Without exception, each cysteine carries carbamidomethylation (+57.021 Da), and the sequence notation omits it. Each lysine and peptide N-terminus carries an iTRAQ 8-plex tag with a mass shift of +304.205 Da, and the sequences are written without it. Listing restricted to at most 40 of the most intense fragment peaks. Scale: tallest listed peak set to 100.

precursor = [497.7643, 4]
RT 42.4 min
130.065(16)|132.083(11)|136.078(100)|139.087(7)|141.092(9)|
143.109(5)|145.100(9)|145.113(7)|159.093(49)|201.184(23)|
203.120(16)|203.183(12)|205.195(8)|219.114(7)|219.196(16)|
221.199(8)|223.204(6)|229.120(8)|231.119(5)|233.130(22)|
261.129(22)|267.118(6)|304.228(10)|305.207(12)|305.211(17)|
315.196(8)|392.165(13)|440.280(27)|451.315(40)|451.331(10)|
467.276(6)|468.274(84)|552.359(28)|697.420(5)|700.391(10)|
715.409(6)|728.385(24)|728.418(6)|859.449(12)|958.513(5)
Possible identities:
  YPYMVEWYTK: 99%
Chemical formula: C82[13C]14H138N18[15N]2O23S | Calculated monoisotopic mass: 1987.0375 Da | Precursor error: -4.7 ppm | Share of listed intensity explained: 58% | Taxon: Felis catus | Measured neutral mass: 1987.028 Da | Stretches of unproven order: P2-Y3, E6-Y8
Fragment assignments: {"imm. Y": 136.08, "imm. W": 159.09, "intact tag": 305.21, "a1": 440.28, "y1": 451.32, "b1": 468.27, "y2": 552.36, "y3-H2O": 697.42, "a3": 700.39, "b3": 728.39, "b4": 859.45, "b5": 958.51}

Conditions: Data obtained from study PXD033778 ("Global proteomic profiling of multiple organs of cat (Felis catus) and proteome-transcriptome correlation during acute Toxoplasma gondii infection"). organism=Felis catus. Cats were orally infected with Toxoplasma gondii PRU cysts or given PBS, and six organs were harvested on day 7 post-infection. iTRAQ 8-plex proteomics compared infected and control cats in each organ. Experimental condition: time: 7 days post-infection. Protease: trypsin. Spectra from TripleTOF 5600.